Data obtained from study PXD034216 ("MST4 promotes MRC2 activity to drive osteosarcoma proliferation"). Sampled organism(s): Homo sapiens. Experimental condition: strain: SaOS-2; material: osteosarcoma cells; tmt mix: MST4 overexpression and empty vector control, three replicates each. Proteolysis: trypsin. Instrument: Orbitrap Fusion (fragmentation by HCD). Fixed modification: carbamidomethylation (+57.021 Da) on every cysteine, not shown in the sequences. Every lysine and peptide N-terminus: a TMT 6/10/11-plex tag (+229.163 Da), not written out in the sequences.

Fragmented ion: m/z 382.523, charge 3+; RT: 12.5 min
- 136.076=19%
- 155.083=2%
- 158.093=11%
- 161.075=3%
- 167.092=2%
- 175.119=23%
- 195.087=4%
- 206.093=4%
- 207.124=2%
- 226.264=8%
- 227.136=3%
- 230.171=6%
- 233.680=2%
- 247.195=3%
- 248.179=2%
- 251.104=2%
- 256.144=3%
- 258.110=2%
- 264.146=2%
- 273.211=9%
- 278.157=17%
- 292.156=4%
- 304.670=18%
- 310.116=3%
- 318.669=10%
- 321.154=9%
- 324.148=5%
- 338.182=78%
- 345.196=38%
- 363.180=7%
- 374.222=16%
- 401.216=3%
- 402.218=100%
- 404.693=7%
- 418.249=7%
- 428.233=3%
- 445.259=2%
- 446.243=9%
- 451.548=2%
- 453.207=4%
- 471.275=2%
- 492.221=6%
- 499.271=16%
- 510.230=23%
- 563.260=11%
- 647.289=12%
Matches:
#1 DGPHGDYR, probability 99%
Modifications: only the fixed ones; Calculated monoisotopic mass: 1144.5464 Da; Intensity explained: 76%; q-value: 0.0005; Taxon: Homo sapiens; Residues whose order the peaks leave open: none
Ion assignments: 175.12: y1 | 338.18: y2 | 453.21: y3 | 510.23: y4 | 647.29: y5 | 324.15: y5^2 | 345.20: b1 | 402.22: b2 | 499.27: b3 | 318.67: b4^2 | 404.69: b6^2 | 158.09: y1-NH3 | 321.15: y2-NH3 | 492.22: y4-H2O | 374.22: a2 | 471.28: a3 | 155.08: internal-GP | 167.09: internal-HG-CO | 195.09: internal-HG | 310.12: internal-HGD | 136.08: imm Y | 230.17: tag ion